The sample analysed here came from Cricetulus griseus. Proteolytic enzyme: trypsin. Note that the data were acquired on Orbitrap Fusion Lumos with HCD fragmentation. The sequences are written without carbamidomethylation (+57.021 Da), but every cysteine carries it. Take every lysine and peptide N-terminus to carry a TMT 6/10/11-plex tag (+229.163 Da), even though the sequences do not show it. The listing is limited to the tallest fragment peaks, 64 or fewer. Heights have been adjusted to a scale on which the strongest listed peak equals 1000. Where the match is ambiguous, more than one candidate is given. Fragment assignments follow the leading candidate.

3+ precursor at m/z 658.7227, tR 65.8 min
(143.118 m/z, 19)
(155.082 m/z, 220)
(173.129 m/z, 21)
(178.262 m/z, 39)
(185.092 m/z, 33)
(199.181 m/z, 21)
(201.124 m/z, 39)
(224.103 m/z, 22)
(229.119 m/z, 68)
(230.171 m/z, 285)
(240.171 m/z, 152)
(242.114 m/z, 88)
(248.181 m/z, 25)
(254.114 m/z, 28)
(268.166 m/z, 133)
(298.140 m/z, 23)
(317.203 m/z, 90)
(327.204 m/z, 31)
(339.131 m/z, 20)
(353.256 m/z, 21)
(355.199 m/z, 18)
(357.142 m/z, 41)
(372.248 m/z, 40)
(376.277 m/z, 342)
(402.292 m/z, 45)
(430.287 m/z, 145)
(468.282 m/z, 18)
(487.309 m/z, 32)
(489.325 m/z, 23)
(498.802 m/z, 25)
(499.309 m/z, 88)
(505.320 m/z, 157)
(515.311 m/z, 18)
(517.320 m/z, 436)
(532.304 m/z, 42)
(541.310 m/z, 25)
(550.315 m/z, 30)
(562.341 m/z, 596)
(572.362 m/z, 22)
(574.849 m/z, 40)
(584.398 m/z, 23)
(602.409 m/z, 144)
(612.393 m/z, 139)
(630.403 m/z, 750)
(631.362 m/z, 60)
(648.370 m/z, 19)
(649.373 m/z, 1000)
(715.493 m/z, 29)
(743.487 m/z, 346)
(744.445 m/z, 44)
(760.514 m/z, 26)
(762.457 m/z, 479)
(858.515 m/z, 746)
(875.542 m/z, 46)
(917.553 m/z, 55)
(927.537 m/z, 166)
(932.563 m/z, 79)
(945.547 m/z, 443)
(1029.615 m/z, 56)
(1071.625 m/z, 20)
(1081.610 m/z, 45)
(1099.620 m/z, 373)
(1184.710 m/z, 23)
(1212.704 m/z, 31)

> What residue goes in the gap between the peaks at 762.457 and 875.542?
gap=113.085; residue=leucine or isoleucine (L/I); residue mass=113.084

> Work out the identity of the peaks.
376.277 [y1]; 505.320 [y2]; 562.341 [y3]; 649.373 [y4]; 762.457 [y5]; 875.542 [y6]; 932.563 [y7]; 1029.615 [y8]; 515.311 [y8^2+]; 317.203 [b1]; 430.287 [b2]; 517.320 [b3]; 630.403 [b4]; 743.487 [b5]; 858.515 [b6]; 945.547 [b7]; 1099.620 [b9]; 1212.704 [b10]; 487.309 [y2-18]; 631.362 [y4-18]; 744.445 [y5-18]; 550.315 [y9-17^2+]; 499.309 [b3-18]; 612.393 [b4-18]; 927.537 [b7-18]; 1081.610 [b9-18]; 402.292 [a2]; 489.325 [a3]; 602.409 [a4]; 715.493 [a5]; 917.553 [a7]; 1071.625 [a9]; 1184.710 [a10]; 155.082 [int. PG]; 173.129 [int. IS-28]; 185.092 [int. SP]; 201.124 [int. IS]; 224.103 [int. SPG-18]; 229.119 [int. ID]; 242.114 [int. SPG]; 268.166 [int. PGI]; 355.199 [int. SPGI]; 357.142 [int. DSPG]; 468.282 [int. PGILS]; 230.171 [tag ion]

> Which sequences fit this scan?
SISIIDSPGILSGEK [99%]

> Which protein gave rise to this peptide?
EH domain-containing protein 4 (I79_003809, G3H0Y9), residues 238 to 252 (other genes whose proteins hold it: 1).